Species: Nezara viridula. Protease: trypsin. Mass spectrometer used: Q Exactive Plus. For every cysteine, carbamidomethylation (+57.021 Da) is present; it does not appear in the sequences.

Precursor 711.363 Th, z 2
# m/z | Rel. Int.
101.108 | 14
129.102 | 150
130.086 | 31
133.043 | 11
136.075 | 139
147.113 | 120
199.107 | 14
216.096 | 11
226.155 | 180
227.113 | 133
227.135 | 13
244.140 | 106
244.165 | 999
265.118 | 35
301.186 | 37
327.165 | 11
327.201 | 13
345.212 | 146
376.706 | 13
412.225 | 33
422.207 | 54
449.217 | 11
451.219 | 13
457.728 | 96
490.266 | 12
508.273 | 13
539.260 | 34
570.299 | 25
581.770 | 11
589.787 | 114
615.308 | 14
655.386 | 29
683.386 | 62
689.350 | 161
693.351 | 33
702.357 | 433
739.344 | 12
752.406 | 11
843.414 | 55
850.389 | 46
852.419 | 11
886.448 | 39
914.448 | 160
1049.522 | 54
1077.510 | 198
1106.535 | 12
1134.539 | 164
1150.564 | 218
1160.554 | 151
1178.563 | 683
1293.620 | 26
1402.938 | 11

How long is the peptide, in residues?
The peptide is 12 residues long.

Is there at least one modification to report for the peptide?
Modifications to report: none.

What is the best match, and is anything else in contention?
SRPTQICAYTPK
Confidence: 0.99

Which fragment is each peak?
147.113: y1 +K
244.165: y2 +P
345.212: y3 +T
508.273: y4 +Y
739.344: y6 +CA
852.419: y7 +I
244.140: b2 +SR
570.299: b5 +PTQ
683.386: b6 +I
843.414: b7 +C
422.207: b7(2+)
914.448: b8 +A
457.728: b8(2+)
1077.510: b9 +Y
539.260: b9(2+)
1178.563: b10 +T
589.787: b10(2+)
129.102: y1-18
130.086: y1-17
226.155: y2-18
227.135: y2-17
327.201: y3-18
490.266: y4-18
227.113: b2-17
449.217: b8-17(2+)
1160.554: b10-18
655.386: a6
1049.522: a9
1150.564: a10
702.357: precursor-18(2+)
199.107: int(PT)
265.118: int(YT)
327.165: int(PTQ)
101.108: immonium K
133.043: immonium C(cam)
136.075: immonium Y

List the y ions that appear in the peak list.
y1, y2, y3, y4, y6 and y7.

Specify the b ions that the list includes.
b2, b5, b6, b7, b8, b9 and b10.